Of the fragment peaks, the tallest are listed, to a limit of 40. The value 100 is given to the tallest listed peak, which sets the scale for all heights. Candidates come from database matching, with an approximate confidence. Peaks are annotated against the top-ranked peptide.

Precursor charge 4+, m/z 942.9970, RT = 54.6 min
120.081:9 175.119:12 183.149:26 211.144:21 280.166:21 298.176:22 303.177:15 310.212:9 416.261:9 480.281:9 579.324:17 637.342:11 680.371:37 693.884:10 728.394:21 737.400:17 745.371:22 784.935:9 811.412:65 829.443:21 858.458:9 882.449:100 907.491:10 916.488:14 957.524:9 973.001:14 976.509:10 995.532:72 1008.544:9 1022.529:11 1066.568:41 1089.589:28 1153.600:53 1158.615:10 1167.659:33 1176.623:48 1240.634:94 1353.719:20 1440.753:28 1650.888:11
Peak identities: 745.371 y7 | 858.458 y8 +L | 957.524 y9 +V | 1167.659 y11 +PI | 637.342 b10^2 | 829.443 b14^2 | 973.001 b17^2 +DDG | 1022.529 b18^2 +V | 120.081 Imm-F
Proposed peptides:
1. EKEYLQVVHFGTLIDDGVINMSIPIVLPISADDK (0.60)

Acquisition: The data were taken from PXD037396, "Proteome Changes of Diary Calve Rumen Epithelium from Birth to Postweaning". The specimen is from Bos taurus. Experimental condition: strain: Holstein; material: rumen epithelium. For digestion, trypsin was used. Instrument: Q Exactive HF; fragmentation: HCD.